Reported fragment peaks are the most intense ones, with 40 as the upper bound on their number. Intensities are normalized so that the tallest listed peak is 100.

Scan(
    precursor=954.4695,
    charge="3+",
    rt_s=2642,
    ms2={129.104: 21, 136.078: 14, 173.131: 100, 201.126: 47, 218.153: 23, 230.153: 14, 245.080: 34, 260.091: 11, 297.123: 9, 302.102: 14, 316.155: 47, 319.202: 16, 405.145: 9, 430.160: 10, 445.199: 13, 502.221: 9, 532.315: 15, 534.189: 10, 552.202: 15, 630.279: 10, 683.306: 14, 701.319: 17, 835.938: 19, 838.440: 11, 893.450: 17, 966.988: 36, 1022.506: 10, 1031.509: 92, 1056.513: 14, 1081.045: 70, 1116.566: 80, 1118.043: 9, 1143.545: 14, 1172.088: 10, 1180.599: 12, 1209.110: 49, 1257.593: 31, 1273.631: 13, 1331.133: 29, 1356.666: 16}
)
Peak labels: y2 +KA 218.153, y3 +T 319.202, y5 +NV 532.315, y16^2 835.938, y17^2 +D 893.450, y18^2 +F 966.988, y19^2 +E 1031.509, y20^2 +V 1081.045, y21^2 +A 1116.566, y22^2 +Q 1180.599, y23^2 +G 1209.110, y24^2 +E 1273.631, y25^2 +D 1331.133, b2 +SL 201.126, b3 +D 316.155, b4 +E 445.199, b5 +G 502.221, b6 +Q 630.279, b7 +A 701.319, y19-H2O^2 1022.506, y22-NH3^2 1172.088, b7-H2O 683.306, a2 173.131, TK internal 230.153, DE internal 245.080, DEG internal 302.102, DEGQ internal 430.160
Putative IDs:
- SLDEGQAVEFDTEEGNRGPQAVNVTKA [99%]
Modified residues: none | Bonds covered: 13 of 26 | Organism: Carnobacterium maltaromaticum | Observed mass: 2860.387 Da

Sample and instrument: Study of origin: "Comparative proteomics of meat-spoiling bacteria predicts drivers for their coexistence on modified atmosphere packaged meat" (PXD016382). Recorded for this sample: material: bacterial cells; medium: meat simulation medium; time: exponential growth phase. Protein cleavage by trypsin. The fragmentation method was HCD, and the measurements were made on Q Exactive HF-X.